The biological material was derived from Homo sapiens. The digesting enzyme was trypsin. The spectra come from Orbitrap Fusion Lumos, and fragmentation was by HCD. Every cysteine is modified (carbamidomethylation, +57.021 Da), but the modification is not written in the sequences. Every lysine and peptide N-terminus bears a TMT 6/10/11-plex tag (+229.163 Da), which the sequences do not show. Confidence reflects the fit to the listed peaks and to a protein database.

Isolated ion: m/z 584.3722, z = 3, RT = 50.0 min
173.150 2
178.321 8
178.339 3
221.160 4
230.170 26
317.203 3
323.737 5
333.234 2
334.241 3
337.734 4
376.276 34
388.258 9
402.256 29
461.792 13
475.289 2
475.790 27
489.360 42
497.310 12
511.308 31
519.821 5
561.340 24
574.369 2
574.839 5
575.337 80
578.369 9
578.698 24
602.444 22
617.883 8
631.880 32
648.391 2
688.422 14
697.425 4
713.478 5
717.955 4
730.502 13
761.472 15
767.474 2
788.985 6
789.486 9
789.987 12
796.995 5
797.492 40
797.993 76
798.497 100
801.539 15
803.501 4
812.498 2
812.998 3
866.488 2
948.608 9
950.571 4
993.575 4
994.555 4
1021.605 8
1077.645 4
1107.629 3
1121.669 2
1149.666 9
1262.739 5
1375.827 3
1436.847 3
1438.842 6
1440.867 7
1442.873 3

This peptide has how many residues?
9 residues.

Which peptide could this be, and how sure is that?
SKEFAQIIK, probability 0.99

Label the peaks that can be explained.
mz,ion
575.337,b6++
489.360,y2
376.276,y1
631.880,b7++
511.308,b5++
402.256,b3++
475.790,b4++
230.170,intact tag
578.698,p-NH3+++
602.444,y3
801.539,y5
688.422,b8++
730.502,y4
1149.666,b6
578.369,p-H2O+++
948.608,y6
1021.605,b5
713.478,y4-NH3
1262.739,b7
803.501,b3
717.955,y8++
950.571,b4
1077.645,y7
337.734,b2++
1375.827,b8
317.203,b1
1121.669,a6

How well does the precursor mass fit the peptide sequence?
The m/z calculates to 584.3727, so the error is -0.8 ppm.

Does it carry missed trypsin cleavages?
1 (after K2).